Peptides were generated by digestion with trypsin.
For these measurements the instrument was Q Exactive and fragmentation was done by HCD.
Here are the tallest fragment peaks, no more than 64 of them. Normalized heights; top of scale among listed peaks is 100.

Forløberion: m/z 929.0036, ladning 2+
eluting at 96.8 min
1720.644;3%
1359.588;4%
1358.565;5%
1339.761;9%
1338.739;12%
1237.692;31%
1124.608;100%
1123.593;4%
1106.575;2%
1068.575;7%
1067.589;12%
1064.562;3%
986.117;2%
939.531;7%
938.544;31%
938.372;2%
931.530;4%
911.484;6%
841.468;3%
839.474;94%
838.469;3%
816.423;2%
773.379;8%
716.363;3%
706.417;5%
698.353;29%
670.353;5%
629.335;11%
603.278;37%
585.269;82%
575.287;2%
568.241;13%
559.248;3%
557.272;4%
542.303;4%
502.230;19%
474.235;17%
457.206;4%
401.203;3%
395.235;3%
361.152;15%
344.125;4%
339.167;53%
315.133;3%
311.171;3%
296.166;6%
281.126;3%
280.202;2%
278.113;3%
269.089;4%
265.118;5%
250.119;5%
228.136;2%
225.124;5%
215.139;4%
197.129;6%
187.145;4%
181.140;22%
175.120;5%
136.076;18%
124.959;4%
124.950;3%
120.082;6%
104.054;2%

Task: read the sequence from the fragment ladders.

The precursor's neutral mass is 1855.993 Da, given m/z 929.0036 and charge 2+.

Start at 19.018 (water plus a proton) and follow the y series from the C-terminus:
y1 181.140: +162.122 = R(+6.02)
y2 296.166: +115.026 = D
y3 395.235: +99.069 = V
y4 542.303: +147.068 = F
y5 629.335: +87.032 = S
y7 839.474: +210.139 = a gap, perhaps L/I + P
y8 938.544: +99.070 = V
y9 1067.589: +129.045 = E
y10 1124.608: +57.019 = G
y11 1237.692: +113.084 = L/I
y12 1338.739: +101.047 = T
Taking the last y ion from MH+ leaves 518.26 = a gap, left open

Sequence with mass gaps: (518.26 Da)TLGEV(210.139 Da)SFVDR[Label:13C(6)]. L stands for leucine or isoleucine, which have the same mass.

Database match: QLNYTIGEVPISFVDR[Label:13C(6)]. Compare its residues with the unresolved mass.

- QLNY: calculated 518.249, observed 518.26
- PI: calculated 210.137, observed 210.139
The peptide's calculated mass is 1855.978 Da.

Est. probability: 0.99
Ion assignments:
- y1, 181.140
- y2, 296.166
- y3, 395.235
- y4, 542.303
- y5, 629.335
- y7, 839.474
- y8, 938.544
- y9, 1067.589
- y10, 1124.608
- y11, 1237.692
- y12, 1338.739
- b2-NH3, 225.124
- b3-NH3, 339.167
- b4-NH3, 502.230
- b5-NH3, 603.278
- b6-NH3, 716.363
- b7-NH3, 773.379
- TI-CO internal, 187.145
- VP internal, 197.129
- TI internal, 215.139
- LN internal, 228.136
- NY-CO internal, 250.119
- YT internal, 265.118
- NY internal, 278.113
- TIGE internal, 401.203
- Imm-F, 120.082
- Imm-Y, 136.076